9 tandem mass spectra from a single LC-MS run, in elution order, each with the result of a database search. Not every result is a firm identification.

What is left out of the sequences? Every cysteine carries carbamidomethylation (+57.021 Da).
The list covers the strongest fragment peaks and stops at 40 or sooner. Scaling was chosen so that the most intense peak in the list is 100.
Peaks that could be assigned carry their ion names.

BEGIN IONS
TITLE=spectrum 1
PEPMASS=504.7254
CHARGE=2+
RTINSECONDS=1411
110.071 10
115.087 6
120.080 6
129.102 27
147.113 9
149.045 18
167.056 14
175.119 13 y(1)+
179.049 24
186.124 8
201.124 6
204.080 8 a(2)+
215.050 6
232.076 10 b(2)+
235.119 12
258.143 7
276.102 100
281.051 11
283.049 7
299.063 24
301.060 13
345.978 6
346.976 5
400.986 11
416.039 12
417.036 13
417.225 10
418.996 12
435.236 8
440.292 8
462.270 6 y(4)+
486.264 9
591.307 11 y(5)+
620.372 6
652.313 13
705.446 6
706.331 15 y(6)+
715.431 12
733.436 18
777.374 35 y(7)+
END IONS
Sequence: ACADEISSR, very likely
Modifications: only the fixed ones
Formula: C38H65N13O17S
Calculated mass: 1007.4342 Da
Neutral mass: 1007.436 Da

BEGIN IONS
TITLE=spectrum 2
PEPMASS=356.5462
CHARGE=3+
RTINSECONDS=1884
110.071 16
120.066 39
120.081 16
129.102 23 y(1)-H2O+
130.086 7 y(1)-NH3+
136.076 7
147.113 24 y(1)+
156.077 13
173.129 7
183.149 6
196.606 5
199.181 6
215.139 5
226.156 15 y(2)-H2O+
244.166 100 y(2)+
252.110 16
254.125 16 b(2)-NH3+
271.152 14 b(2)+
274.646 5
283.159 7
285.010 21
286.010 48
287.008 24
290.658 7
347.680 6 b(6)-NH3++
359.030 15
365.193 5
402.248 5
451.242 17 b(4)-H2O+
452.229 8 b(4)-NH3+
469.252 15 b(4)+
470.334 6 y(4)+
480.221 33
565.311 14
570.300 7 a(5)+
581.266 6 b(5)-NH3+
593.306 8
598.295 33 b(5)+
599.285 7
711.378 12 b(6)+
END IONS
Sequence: NRPTELIPK, very likely
Modifications: none
Formula: C47H82N14O14
Calculated mass: 1066.6135 Da
Neutral mass: 1066.617 Da

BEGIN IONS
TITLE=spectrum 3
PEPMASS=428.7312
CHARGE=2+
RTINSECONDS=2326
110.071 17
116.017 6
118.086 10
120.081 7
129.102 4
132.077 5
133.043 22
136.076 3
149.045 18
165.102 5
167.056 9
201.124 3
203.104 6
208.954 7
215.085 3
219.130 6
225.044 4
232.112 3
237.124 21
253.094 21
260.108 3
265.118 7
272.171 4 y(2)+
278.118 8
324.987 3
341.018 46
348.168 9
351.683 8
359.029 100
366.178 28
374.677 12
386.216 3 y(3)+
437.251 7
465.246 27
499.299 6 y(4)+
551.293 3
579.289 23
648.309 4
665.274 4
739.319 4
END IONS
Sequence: EDILNPR, toss-up
Neutral mass: 855.448 Da

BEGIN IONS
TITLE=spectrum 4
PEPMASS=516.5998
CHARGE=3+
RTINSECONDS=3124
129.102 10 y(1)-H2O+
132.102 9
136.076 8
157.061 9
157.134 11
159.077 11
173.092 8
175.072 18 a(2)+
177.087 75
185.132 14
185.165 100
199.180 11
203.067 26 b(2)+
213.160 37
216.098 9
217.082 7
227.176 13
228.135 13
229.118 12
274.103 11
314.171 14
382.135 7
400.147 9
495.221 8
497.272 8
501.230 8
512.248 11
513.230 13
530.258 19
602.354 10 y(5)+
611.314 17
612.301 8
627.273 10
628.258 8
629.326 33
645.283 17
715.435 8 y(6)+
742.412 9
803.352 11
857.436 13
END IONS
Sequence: SDSEVSDLIETKPK, toss-up
Neutral mass: 1546.778 Da

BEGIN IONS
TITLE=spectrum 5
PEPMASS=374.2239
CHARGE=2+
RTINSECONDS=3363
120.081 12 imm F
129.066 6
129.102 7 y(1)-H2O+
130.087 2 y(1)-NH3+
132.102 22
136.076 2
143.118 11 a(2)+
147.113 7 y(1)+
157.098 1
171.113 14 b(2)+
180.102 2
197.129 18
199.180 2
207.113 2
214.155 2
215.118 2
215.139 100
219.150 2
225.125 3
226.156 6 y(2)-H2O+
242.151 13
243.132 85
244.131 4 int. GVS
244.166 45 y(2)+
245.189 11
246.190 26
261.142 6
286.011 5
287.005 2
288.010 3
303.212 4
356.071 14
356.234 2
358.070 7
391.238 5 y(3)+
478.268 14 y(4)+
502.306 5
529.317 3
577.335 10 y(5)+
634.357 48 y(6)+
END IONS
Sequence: LGVSFPK, near certain
Modifications: none
Formula: C36H58N8O9
Calculated mass: 746.4327 Da
Neutral mass: 746.433 Da

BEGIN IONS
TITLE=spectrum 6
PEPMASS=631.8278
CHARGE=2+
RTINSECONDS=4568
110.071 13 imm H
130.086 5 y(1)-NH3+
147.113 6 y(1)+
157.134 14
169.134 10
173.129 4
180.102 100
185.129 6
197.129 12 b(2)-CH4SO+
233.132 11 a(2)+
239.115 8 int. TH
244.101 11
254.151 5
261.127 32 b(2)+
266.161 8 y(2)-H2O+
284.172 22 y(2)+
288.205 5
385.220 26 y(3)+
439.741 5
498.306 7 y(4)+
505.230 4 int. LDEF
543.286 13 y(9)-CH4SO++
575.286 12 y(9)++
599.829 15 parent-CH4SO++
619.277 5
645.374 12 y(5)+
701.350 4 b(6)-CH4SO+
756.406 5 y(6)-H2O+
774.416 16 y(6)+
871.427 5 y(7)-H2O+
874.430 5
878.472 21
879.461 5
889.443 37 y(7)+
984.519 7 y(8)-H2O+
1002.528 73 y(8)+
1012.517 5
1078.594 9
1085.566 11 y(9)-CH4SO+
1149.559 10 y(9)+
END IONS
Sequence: IM[Oxidation]LDEFITHK, near certain
Modifications: oxidation on M2
Formula: C57H91N13O17S
Calculated mass: 1261.6377 Da
Neutral mass: 1261.641 Da

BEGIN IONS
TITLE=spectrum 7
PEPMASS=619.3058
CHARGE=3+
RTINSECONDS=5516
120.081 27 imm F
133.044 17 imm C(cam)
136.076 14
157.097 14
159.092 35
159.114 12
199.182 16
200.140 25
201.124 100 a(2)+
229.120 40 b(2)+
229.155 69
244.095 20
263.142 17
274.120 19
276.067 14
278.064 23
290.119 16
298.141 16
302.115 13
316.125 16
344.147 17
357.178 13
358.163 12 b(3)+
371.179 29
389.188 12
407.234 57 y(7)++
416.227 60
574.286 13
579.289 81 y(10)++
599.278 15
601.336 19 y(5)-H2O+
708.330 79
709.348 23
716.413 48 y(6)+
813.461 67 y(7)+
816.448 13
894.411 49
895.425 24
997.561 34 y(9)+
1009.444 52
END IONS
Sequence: LDEAAAQCPSPPSFIPR, very likely
Modifications: only the fixed ones
Formula: C81H126N22O26S
Calculated mass: 1854.8934 Da
Neutral mass: 1854.896 Da

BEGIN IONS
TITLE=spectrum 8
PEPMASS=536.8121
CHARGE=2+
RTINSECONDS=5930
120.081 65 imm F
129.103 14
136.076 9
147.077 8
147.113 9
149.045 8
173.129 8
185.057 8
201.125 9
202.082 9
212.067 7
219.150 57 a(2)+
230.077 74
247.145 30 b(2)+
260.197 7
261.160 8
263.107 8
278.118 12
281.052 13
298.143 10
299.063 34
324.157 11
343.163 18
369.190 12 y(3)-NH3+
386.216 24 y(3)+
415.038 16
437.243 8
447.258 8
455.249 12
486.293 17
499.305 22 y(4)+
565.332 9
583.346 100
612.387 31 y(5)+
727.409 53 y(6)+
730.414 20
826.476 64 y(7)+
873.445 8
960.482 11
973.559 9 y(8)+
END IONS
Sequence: VFVDLLPNR, near certain
Modifications: none
Formula: C50H81N13O13
Calculated mass: 1071.6077 Da
Neutral mass: 1071.610 Da

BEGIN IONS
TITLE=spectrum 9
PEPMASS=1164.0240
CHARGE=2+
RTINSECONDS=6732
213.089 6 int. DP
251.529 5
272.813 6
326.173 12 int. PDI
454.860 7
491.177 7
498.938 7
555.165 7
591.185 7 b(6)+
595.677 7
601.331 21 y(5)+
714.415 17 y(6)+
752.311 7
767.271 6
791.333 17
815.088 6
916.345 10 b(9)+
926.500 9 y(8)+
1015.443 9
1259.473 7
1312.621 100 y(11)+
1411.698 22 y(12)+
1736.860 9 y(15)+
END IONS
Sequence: EDSGSDPDIVPECPDIPLTDR, very likely
Modifications: only the fixed ones
Formula: C96H151N25O40S
Calculated mass: 2326.0271 Da
Neutral mass: 2326.033 Da

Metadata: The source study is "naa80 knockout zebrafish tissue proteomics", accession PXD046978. Species: Danio rerio. Sample details: material: gut; genotype: wild type. The enzyme used for digestion was trypsin. Instrument: Orbitrap Exploris 480 (fragmentation by HCD).